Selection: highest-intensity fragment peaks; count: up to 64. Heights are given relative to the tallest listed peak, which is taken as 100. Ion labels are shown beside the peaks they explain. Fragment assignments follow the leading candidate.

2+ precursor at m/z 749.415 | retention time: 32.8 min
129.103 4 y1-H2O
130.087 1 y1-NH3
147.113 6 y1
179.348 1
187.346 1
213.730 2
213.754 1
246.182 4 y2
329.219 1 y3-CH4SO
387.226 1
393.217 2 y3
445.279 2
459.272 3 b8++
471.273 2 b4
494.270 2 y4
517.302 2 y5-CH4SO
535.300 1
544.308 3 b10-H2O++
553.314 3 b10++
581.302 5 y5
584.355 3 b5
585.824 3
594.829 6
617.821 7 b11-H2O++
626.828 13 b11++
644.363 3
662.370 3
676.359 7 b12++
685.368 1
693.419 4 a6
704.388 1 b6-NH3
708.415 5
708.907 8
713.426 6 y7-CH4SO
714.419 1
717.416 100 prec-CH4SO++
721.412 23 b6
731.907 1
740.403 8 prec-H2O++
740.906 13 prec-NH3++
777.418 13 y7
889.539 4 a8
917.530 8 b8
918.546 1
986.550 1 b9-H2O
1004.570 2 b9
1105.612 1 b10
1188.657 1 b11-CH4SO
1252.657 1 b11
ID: NLSRIHPVSTM(+15.99)VK, probability 99%
Modified residues: oxidation on M11; Bond coverage: 8 of 12; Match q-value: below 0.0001; Protein: L-lactate dehydrogenase B chain (Ldhb, P16125); Protein positions: 267-279; Taxon: Mus musculus; Stretches of unproven order: N1-R4, P7-V8

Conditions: Sample from Mus musculus. The sample: strain: C57BL/10J; extract: SDS lysate, MED FASP LysC and trypsin digest. Proteins were digested with trypsin. Acquisition: HCD on Q Exactive HF.